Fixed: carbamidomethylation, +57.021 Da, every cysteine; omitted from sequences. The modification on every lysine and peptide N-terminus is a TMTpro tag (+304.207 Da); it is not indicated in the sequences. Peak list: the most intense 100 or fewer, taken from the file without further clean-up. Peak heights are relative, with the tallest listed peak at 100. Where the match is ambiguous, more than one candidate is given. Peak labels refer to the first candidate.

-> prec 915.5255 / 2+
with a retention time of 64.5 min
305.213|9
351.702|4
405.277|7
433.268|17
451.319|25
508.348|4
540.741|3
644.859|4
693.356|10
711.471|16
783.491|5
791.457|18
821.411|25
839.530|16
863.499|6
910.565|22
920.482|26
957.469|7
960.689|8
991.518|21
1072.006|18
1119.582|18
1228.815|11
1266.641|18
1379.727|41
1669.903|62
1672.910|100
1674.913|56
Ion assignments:
y1 451.319
y3 711.471
y4 839.530
y5 910.565
b1 433.268
b3 693.356
b4 821.411
b5 920.482
b6 991.518
b7 1119.582
b8 1266.641
b9 1379.727
a1 405.277
tag ion 305.213
Top hit: QMEQVAQFLK (very strong, 99%)
Mods: only the fixed ones; Elemental formula: C70[13C]14H138N16[15N]4O22S; Calculated mass: 1829.0366 Da; Precursor mass error: -0.1 ppm; Backbone bonds with an ion: 8 of 9; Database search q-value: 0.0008; Protein: Transgelin (TAGLN, Q01995); Location: 90-99; Neutral mass: 1829.036 Da; Residues whose order the peaks leave open: M2-E3

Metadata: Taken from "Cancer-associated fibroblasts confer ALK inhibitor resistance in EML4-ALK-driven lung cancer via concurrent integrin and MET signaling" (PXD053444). The biological material was derived from Homo sapiens. Urea lysis, reduction/alkylation, Lys-C digestion, TMTpro 16-plex labelling, pooling, high-pH reversed-phase fractionation into 24 concatenated fractions; nanoLC C18 120-min gradient, Q Exactive HF-X, top-20 DDA. Sample conditions: run type: fraction series; extract: whole proteome (no phospho-enrichment); tmt channels: vehicle (DMSO) or ALK inhibitor (AL1), monoculture or coculture with fibroblasts, 4 replicates each; fraction: 19.